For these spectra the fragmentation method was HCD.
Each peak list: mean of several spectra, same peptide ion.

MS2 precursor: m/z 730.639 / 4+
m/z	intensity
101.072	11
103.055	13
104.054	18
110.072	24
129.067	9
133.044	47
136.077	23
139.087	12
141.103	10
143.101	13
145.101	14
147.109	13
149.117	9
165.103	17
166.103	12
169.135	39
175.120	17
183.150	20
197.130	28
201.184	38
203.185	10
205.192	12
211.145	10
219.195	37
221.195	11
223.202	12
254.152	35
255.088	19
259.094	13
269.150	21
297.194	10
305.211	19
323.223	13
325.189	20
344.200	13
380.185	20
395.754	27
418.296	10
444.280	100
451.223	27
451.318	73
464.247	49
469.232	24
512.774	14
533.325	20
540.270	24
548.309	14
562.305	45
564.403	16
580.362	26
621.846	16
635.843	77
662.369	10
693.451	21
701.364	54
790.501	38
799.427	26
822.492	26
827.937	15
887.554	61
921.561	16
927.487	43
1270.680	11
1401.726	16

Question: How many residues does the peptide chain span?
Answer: Number of residues: 20.

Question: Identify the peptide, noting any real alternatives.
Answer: (itraq8)-LDEHQPVFMPVGAFC(cam)PPLEK(itraq8) 99%

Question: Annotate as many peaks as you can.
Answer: y1 at 451.318 | y2 at 580.362 | y3 at 693.451 | y4 at 790.501 | y4++ at 395.754 | y5 at 887.554 | y5++ at 444.280 | b1 at 418.296 | b2 at 533.325 | b3 at 662.369 | b4 at 799.427 | b5 at 927.487 | b5++ at 464.247 | b6++ at 512.774 | b7++ at 562.305 | b8 at 1270.680 | b8++ at 635.843 | b9 at 1401.726 | b9++ at 701.364 | b12++ at 827.937 | int. GA at 129.067 | int. PV-CO at 169.135 | int. PL-CO at 183.150 | int. PV at 197.130 | int. PL at 211.145 | int. PVG at 254.152 | int. QPV at 325.189 | int. PVF at 344.200 | Imm-Q at 101.072 | Imm-M at 104.054 | Imm-H at 110.072 | Imm-C(cam) at 133.044 | whole tag at 305.211

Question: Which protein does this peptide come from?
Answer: Uncharacterized protein YbiB (ybiB, P30177), residues 148 to 167.

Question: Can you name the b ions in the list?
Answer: b1, b2, b3, b4, b5, b6, b7, b8, b9 and b12.

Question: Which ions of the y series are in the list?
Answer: y1, y2, y3, y4 and y5.